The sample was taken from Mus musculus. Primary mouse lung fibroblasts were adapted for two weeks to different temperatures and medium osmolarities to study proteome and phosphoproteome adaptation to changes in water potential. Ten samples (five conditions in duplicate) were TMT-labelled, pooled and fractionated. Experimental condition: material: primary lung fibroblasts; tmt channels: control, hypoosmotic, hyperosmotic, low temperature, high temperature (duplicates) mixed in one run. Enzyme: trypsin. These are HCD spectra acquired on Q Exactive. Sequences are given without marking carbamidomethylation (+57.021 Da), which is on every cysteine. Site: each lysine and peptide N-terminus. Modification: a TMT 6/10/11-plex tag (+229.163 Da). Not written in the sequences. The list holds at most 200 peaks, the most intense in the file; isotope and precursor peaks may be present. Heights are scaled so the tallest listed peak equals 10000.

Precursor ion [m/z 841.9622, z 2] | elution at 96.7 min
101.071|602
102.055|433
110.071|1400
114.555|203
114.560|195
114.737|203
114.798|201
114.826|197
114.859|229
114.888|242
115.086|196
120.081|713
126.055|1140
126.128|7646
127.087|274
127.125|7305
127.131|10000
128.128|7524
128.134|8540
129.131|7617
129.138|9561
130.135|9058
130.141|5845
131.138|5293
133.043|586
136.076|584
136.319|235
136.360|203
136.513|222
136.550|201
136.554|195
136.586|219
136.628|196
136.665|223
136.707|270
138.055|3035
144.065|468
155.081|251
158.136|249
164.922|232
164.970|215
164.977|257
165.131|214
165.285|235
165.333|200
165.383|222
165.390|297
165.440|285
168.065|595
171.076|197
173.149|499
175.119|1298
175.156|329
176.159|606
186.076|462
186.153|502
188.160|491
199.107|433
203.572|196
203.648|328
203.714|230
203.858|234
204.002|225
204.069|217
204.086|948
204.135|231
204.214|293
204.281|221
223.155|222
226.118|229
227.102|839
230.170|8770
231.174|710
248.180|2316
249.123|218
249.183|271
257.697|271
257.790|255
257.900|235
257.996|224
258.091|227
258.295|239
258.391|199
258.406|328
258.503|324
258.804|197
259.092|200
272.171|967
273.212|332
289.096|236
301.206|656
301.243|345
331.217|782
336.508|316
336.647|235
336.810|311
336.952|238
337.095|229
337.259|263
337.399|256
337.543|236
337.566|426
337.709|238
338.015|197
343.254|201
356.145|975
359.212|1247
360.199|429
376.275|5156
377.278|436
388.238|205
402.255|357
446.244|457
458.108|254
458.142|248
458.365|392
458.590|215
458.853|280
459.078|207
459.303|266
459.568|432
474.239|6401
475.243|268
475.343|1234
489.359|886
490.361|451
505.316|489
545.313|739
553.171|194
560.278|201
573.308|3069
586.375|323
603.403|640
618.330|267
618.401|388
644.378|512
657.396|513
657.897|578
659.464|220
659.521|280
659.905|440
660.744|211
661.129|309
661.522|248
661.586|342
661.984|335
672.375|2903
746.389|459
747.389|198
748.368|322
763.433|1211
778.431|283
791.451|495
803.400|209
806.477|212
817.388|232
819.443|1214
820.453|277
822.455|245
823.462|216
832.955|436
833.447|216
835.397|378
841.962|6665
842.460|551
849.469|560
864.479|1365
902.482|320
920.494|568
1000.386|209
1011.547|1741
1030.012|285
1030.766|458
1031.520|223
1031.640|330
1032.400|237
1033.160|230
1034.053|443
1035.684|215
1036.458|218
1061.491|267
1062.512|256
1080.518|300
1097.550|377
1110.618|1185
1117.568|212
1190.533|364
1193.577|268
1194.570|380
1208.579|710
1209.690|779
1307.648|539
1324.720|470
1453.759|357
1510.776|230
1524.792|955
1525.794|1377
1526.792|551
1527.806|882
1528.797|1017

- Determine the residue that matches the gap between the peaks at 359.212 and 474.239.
  gap=115.027; residue=aspartate (D); residue mass=115.027

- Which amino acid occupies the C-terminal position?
  Lysine (K).

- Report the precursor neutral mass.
  1681.910 Da, calculated as (m/z − 1.00728) × 2.

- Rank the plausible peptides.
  {"EDVVFTCQVK": 0.99}

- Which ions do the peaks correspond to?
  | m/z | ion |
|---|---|
| 101.071 | immonium Q |
| 102.055 | immonium E |
| 120.081 | immonium F |
| 126.128 | tag reporter |
| 127.125 | tag reporter |
| 127.131 | tag reporter |
| 128.128 | tag reporter |
| 128.134 | tag reporter |
| 129.131 | tag reporter |
| 129.138 | tag reporter |
| 130.135 | tag reporter |
| 130.141 | tag reporter |
| 131.138 | tag reporter |
| 133.043 | immonium C(cam) |
| 230.170 | cleaved tag |
| 231.174 | cleaved tag isotope |
| 249.123 | int(FT) |
| 289.096 | int(CQ) |
| 331.217 | a1+ |
| 359.212 | b1+ |
| 376.275 | y1+ |
| 377.278 | y1+ isotope |
| 446.244 | a2+ |
| 474.239 | b2+ |
| 475.243 | b2+ isotope |
| 475.343 | y2+ |
| 545.313 | a3+ |
| 573.308 | b3+ |
| 586.375 | y3-NH3+ |
| 603.403 | y3+ |
| 644.378 | a4+ |
| 672.375 | b4+ |
| 763.433 | y4+ |
| 791.451 | a5+ |
| 819.443 | b5+ |
| 820.453 | b5+ isotope |
| 832.955 | precursor-H2O++ |
| 841.962 | precursor++ |
| 842.460 | precursor++ isotope |
| 864.479 | y5+ |
| 902.482 | b6-H2O+ |
| 920.494 | b6+ |
| 1011.547 | y6+ |
| 1062.512 | b7-H2O+ |
| 1080.518 | b7+ |
| 1110.618 | y7+ |
| 1208.579 | b8+ |
| 1209.690 | y8+ |
| 1307.648 | b9+ |
| 1324.720 | y9+ |

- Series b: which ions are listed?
  b1, b2, b3, b4, b5, b6, b7, b8 and b9.

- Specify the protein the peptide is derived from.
  Tyrosine-protein phosphatase non-receptor type substrate 1 (Sirpa, P97797), residues 326 to 335 (not unique: other genes encoding it, 1).

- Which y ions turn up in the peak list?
  y1, y2, y3, y4, y5, y6, y7, y8 and y9.

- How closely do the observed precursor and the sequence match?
  Theoretical m/z 841.9630; mass error -1.0 ppm.